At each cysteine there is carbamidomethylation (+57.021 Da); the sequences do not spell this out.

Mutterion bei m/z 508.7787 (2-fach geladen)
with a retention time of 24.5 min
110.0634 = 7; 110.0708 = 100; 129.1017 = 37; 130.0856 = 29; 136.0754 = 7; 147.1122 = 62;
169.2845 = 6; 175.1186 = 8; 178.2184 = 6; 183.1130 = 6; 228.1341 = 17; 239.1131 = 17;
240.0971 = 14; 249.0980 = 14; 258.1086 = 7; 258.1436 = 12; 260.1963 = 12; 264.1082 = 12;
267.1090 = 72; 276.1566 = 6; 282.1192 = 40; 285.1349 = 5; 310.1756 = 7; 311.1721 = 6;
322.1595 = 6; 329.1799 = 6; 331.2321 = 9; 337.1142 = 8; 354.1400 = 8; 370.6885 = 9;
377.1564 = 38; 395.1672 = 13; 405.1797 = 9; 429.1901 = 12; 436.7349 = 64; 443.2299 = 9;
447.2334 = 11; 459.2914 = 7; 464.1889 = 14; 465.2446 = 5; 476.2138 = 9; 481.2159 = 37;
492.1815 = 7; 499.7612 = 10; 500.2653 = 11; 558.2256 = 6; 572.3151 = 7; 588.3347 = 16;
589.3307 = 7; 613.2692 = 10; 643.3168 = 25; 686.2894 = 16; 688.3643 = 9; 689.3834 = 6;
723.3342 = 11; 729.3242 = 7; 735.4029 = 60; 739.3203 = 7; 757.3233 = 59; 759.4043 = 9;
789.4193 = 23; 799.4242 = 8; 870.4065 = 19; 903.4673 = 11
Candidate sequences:
* LNTLQHYK: 0.98
PTMs: none | Monoisotopic mass: 1015.5451 Da | Precursor error: -2.2 ppm | Backbone bonds with an ion: 6 of 7
Ions assigned: imm. H 110.0708, y1-H2O 129.1017, y1-NH3 130.0856, imm. Y 136.0754, y1 147.1122, b2 228.1341, y2 310.1756, b3-H2O 311.1721, b3 329.1799, y7-H2O(2+) 443.2299, y3 447.2334, parent-NH3(2+) 500.2653, y5 688.3643, y6 789.4193, y7 903.4673
Probable second peptide in the scan: SGHFEQAIK (2+, m/z 508.76): y2 260.1963, b3 282.1192, y3 331.2321, y4 459.2914, b5 558.2256, y5 588.3347, b6 686.2894, y6 735.4029, b7 757.3233, b8 870.4065

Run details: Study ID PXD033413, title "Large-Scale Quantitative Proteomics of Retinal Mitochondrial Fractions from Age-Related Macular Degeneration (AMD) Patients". In terms of species, the sample is from Homo sapiens. Conditions of this sample: material: retinal pigment epithelium, organelle-enriched fraction; clinical group: early AMD (Minnesota Grading System stage 2). Protein digestion was performed with trypsin. MS/MS acquired on Orbitrap Fusion Lumos.